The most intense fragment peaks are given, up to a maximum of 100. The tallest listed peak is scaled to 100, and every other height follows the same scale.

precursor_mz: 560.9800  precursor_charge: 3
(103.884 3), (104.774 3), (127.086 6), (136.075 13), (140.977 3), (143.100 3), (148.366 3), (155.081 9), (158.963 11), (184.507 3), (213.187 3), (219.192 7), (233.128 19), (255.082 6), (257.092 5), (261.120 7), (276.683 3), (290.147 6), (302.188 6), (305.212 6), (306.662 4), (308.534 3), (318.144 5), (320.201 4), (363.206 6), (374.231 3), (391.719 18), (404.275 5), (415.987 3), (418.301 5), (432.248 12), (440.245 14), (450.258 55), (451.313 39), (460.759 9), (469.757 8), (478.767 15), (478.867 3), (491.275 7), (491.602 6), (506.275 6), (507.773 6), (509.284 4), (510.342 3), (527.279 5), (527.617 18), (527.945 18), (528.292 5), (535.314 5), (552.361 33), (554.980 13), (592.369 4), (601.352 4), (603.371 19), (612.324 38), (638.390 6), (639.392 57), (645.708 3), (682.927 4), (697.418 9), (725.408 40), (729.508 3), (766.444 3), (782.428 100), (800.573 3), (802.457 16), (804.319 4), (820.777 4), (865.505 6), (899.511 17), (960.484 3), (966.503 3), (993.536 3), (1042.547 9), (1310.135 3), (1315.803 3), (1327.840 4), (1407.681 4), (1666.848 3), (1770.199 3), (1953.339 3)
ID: (+304.21)-SYGLGPYSTK(+304.21) - very strong
Monoisotopic mass: 1679.9344 Da; Explained intensity: 62%; Bond coverage: 7 of 9; Order not fixed by the main ion series: S1-G3
Ion assignments: internal GP-CO (127.086); immonium Y (136.075); internal GP (155.081); internal PY-CO (233.128); internal PY (261.120); y2^2 (276.683); intact tag (305.212); internal GPY (318.144); y3^2 (320.201); y5^2 (450.258); y1 (451.313); y6-H2O^2 (469.757); y6^2 (478.767); y7^2 (535.314); y2 (552.361); precursor-H2O^3 (554.980); b3 (612.324); y3 (639.392); a4 (697.418); b4 (725.408); b5 (782.428); y4 (802.457); y5 (899.511); b7 (1042.547)

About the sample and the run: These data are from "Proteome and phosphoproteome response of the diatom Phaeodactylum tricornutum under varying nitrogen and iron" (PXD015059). Material from Phaeodactylum tricornutum was analysed. The sample: material: cells; fraction: fraction 2. The instrument used was LTQ Orbitrap Velos.